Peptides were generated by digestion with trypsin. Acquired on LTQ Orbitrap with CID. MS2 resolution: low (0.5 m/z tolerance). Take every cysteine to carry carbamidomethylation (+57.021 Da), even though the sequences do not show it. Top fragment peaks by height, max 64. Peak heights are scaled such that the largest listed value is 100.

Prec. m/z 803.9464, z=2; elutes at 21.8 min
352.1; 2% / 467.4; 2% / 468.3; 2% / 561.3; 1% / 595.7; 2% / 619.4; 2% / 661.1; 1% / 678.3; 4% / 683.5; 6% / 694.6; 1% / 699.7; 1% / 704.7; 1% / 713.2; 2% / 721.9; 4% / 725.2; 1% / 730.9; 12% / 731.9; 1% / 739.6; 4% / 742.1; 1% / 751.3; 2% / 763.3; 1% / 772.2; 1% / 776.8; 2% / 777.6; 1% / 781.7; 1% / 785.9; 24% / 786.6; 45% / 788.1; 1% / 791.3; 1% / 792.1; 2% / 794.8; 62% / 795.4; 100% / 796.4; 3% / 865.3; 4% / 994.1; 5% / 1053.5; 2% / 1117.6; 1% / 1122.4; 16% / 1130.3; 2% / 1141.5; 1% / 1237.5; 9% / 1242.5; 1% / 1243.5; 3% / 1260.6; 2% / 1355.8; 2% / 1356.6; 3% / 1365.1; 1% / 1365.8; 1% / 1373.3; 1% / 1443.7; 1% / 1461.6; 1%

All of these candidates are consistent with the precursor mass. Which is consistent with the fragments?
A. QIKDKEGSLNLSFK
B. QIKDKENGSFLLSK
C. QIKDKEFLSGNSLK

Answer: B
b and y ions that find a matching peak: 10 for A, 14 for B and 11 for C.

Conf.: very strong, 99%
Ions assigned: 468.3 b4-NH3, 619.4 y11++, 683.5 y12++, 730.9 b13++ or y13-H2O++, 751.3 y7, 794.8 precursor-H2O++, 865.3 y8, 1122.4 y10, 1130.3 b10-NH3, 1237.5 y11, 1243.5 b11-NH3, 1260.6 b11, 1355.8 b12-H2O, 1356.6 b12-NH3